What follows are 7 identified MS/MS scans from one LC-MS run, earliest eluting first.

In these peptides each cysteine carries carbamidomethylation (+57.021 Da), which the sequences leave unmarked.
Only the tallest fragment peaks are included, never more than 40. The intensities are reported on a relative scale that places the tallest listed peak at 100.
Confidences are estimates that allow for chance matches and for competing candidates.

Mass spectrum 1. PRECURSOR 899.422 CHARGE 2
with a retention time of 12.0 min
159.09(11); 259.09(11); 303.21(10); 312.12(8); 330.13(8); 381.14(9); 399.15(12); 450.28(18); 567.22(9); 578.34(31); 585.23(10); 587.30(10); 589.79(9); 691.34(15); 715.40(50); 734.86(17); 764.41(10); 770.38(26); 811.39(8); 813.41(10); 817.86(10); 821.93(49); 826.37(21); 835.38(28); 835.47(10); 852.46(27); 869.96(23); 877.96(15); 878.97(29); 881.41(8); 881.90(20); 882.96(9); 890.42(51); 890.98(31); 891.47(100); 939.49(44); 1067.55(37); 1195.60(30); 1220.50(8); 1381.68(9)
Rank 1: EEASWQQSHHQFRK
Chance of being right: 0.99
Mods: none
Formula: C78H112N26O24
Protein match: Midasin (MDN1, Q9NU22)
Protein positions: 3371-3384
Species: Homo sapiens
Annotation:
y2	303.21
y3	450.28
y4	578.34
y5	715.40
y6	852.46
y7	939.49
y8	1067.55
y9	1195.60
y10	1381.68
y10²⁺	691.34
y11²⁺	734.86
y12²⁺	770.38
b2	259.09
b3	330.13
b10	1220.50
b13²⁺	826.37
y9-NH3²⁺	589.79
b3-H2O	312.12
b4-H2O	399.15
b5-H2O	585.23
b13-NH3²⁺	817.86
precursor-H2O²⁺	890.42
imm(W)	159.09

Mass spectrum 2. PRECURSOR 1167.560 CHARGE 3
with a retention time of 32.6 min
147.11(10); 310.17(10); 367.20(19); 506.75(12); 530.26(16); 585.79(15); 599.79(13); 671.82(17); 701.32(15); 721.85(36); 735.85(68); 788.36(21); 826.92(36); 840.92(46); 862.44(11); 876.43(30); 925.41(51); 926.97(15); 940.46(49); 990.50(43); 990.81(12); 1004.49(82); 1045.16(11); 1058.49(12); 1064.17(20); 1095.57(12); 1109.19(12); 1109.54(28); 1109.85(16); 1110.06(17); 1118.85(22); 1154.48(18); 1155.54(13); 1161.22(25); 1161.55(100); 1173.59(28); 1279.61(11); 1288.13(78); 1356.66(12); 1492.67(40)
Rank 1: RRQTNNQNWGSQPIAQQPLQGGDHSGNYGYK isolated at M+1
Chance of being right: 0.90
Mods: none
Formula: C148H223N51O49
Protein match: Heterogeneous nuclear ribonucleoprotein Q (SYNCRIP, O60506)
Protein positions: 577-607
Species: Homo sapiens
Annotation:
y1	147.11
y2	310.17
y3	367.20
y4	530.26
y6	701.32
y7	788.36
y8	925.41
y11	1154.48
y14	1492.67
b8²⁺	506.75
b9²⁺	599.79
b11²⁺	671.82
b12²⁺	735.85
b14²⁺	840.92
b15²⁺	876.43
b16²⁺	940.46
b17²⁺	1004.49
b20²⁺	1173.59
b23²⁺	1288.13
b24²⁺	1356.66
b23-NH3²⁺	1279.61
precursor-H2O³⁺	1161.22
precursor-NH3³⁺	1161.55

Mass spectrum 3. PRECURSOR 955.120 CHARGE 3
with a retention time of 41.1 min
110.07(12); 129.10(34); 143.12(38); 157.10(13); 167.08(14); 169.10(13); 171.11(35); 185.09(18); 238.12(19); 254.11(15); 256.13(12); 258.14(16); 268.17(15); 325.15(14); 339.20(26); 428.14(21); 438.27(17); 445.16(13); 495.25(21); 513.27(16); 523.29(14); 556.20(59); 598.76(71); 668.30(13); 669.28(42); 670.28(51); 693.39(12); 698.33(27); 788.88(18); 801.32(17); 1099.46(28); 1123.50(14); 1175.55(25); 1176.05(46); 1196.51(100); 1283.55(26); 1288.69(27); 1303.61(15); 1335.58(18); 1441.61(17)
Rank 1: GLSPSAPAVAVQASNASASPPSGCPMHEGK isolated at M+1
Chance of being right: 0.85
Mods: only the fixed ones
Formula: C119H192N36O42S2
Protein match: Holocytochrome c-type synthase (HCCS, P53701)
Protein positions: 2-31
Species: Homo sapiens
Annotation:
y6	698.33
y10	1099.46
y11	1196.51
y11²⁺	598.76
y12	1283.55
y14	1441.61
y24²⁺	1175.55
b2	171.11
b3	258.14
b6	513.27
y1-H2O	129.10
y13-NH3²⁺	669.28
b6-H2O	495.25
a2	143.12
int(SP-CO)	157.10
int(SP-H2O)	167.08
int(AP)	169.10
int(SP)	185.09
int(PSA-H2O)	238.12
int(PSA)	256.13
int(PAV)	268.17
int(APAV)	339.20
int(PAVAV)	438.27
int(PSAPAV)	523.29
imm(H)	110.07
y24²⁺ M+1	1176.05

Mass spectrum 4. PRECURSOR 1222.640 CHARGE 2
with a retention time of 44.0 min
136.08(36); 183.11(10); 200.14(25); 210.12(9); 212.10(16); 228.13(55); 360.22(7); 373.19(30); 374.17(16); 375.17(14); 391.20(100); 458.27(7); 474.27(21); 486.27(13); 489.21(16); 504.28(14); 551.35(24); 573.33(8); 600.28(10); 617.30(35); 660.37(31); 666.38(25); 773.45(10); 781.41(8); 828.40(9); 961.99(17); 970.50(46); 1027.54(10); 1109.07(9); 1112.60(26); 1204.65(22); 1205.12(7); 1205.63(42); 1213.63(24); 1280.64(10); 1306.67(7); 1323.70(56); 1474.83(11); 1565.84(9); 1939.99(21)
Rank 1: QVYIPNYNKPNPNQISVNNVK isolated at M+1
Chance of being right: 0.90
Mods: none
Formula: C109H171N31O33
Protein match: Metastasis-associated protein MTA1 (MTA1, Q13330)
Protein positions: 353-373
Species: Homo sapiens
Annotation:
y3	360.22
y4	474.27
y5	573.33
y6	660.37
y7	773.45
y10	1112.60
y12	1323.70
y14	1565.84
y17	1939.99
y17²⁺	970.50
b2	228.13
b3	391.20
b4	504.28
y12-NH3	1306.67
y17-NH3²⁺	961.99
b2-H2O	210.12
b3-H2O	373.19
b3-NH3	374.17
b4-H2O	486.27
a2	200.14
precursor-NH3²⁺	1213.63
int(PN)	212.10
int(PNY)	375.17
int(PNYN)	489.21
int(PNYNK)	617.30
imm(Y)	136.08

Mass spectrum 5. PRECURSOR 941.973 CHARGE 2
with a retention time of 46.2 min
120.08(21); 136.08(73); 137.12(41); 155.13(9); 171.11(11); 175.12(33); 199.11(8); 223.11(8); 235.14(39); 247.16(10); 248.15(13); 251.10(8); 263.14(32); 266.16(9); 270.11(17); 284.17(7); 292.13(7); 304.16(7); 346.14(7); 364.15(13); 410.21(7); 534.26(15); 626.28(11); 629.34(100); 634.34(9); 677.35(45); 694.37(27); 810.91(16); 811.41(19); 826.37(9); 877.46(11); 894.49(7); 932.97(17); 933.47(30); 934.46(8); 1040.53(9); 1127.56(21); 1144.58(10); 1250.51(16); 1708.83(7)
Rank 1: YVFTDISYSIPHRER
Chance of being right: 0.99
Mods: none
Formula: C86H127N23O25
Protein match: Small ribosomal subunit protein mS22 (MRPS22, P82650)
Protein positions: 156-170
Species: Homo sapiens
Annotation:
y1	175.12
y2	304.16
y5	694.37
y7	894.49
y9	1144.58
y10²⁺	629.34
y13²⁺	810.91
b2	263.14
b3	410.21
b5	626.28
b14	1708.83
y5-NH3	677.35
y7-NH3	877.46
y8-NH3	1040.53
y9-NH3	1127.56
a2	235.14
precursor-H2O²⁺	932.97
precursor-NH3²⁺	933.47
int(SY-CO)	223.11
int(SY)	251.10
int(FTD-H2O)	346.14
int(FTD)	364.15
imm(F)	120.08
imm(Y)	136.08
y13²⁺ M+1	811.41

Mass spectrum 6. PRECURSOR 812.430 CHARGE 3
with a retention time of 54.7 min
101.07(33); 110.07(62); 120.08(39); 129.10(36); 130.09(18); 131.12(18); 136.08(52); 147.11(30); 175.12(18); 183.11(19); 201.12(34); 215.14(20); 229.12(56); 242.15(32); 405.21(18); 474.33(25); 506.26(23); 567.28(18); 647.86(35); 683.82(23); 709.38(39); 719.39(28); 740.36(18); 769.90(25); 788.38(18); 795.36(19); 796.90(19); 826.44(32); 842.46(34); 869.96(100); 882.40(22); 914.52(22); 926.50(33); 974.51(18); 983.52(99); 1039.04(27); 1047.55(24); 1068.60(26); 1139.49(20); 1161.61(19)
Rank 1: LDLQNLSLEDGRNQEVHTLIK
Chance of being right: 0.99
Mods: none
Formula: C104H175N31O36
Protein match: Pseudouridylate synthase PUS7L (PUS7L, Q9H0K6)
Protein positions: 73-93
Species: Homo sapiens
Annotation:
y1	147.11
y4	474.33
y11²⁺	647.86
y13²⁺	769.90
y14²⁺	826.44
y15²⁺	869.96
y16²⁺	926.50
y17²⁺	983.52
y18²⁺	1047.55
y20²⁺	1161.61
b2	229.12
y1-H2O	129.10
y1-NH3	130.09
y17-H2O²⁺	974.51
y18-NH3²⁺	1039.04
b5-NH3	567.28
a2	201.12
int(TL)	215.14
int(LQ)	242.15
imm(Q)	101.07
imm(H)	110.07

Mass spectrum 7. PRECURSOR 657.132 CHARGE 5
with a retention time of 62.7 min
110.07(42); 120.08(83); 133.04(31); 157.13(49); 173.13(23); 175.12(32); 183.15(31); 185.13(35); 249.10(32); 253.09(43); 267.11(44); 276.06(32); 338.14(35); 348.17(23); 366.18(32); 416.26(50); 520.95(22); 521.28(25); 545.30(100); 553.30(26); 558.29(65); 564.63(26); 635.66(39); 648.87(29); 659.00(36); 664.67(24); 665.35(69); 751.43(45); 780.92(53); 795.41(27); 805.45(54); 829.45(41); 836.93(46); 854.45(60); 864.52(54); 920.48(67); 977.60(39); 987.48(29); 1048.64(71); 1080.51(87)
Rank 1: HDLPPYRVHLTPYTVDSPICDFLELQR
Chance of being right: 0.99
Mods: only the fixed ones
Formula: C149H225N39O43S
Protein match: Cell cycle and apoptosis regulator protein 2 (CCAR2, Q8N163)
Protein positions: 219-245
Species: Homo sapiens
Annotation:
y1	175.12
y3	416.26
y4	545.30
y6	805.45
y7	920.48
y8	1080.51
b2	253.09
b3	366.18
b9²⁺	558.29
b11²⁺	665.35
b13²⁺	795.41
b16³⁺	635.66
b17³⁺	664.67
b3-H2O	348.17
b14-H2O²⁺	836.93
b17-H2O²⁺	987.48
int(CD)	276.06
imm(H)	110.07
imm(F)	120.08
imm(C(cam))	133.04

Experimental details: Species of origin: Homo sapiens. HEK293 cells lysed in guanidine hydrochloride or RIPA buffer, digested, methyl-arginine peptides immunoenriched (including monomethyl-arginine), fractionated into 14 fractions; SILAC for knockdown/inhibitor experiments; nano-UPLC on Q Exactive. Sample details: strain: HEK293; material: cells; extract: total proteome; method: SILAC labelling; fraction: 07. Proteins were subjected to digestion with trypsin. Which fragmentation method? HCD.